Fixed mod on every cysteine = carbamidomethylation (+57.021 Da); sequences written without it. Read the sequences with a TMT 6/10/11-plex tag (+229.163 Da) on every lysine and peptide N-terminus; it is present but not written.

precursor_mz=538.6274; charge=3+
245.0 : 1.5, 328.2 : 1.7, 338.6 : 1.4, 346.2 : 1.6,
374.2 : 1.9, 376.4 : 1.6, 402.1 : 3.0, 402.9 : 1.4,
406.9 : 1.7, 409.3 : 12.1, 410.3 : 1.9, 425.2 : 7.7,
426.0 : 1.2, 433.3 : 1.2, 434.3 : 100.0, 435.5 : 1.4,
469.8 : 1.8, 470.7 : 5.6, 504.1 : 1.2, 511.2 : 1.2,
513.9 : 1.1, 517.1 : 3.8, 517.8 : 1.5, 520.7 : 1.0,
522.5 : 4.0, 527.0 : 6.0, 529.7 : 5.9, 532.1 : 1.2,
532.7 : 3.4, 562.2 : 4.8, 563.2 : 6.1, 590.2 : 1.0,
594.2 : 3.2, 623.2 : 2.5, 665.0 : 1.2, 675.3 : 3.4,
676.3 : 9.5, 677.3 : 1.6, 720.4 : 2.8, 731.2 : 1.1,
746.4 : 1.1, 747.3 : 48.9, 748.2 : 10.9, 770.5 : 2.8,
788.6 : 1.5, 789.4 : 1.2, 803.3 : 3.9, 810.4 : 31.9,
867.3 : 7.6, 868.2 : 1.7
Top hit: FADIAPM(+15.99)TLPHR, probability 0.99
Molecular formula: C70[13C]4H117N18[15N]O19S
Theoretical neutral mass: 1612.8598 Da
Precursor mass error: +0.3 ppm
Matched intensity: 67%
Source protein: Cytochrome P450, family 2, subfamily d, polypeptide 40 (Cyp2d40, Q6P8N9)
Protein positions: 207-218
Observed mass: 1612.860 Da
Order not fixed by the main ion series: F1-D3, P6-M7, T8-L9, P10-H11
What each peak is: 409.3: y3; 623.2: y5; 867.3: y7; 434.3: y7++; 563.2: b3; 676.3: b4; 747.3: b5; 720.4: b11++; 425.2: y7-H2O++; 594.2: b9-H2O++; 532.7: prec-H2O+++; 410.3: y3 isotope; 677.3: b4 isotope; 748.2: b5 isotope; 868.2: y7 isotope

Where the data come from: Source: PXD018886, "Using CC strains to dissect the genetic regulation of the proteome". Species of origin: Mus musculus. The sample: material: liver; strain: Collaborative Cross inbred strains (mixed); mixed: 10 Collaborative Cross mice of both sexes plus pooled reference channel. Proteolytic enzyme: trypsin. Instrument: Orbitrap Fusion Lumos, CID. The fragment scans are low resolution (about ±0.5 m/z).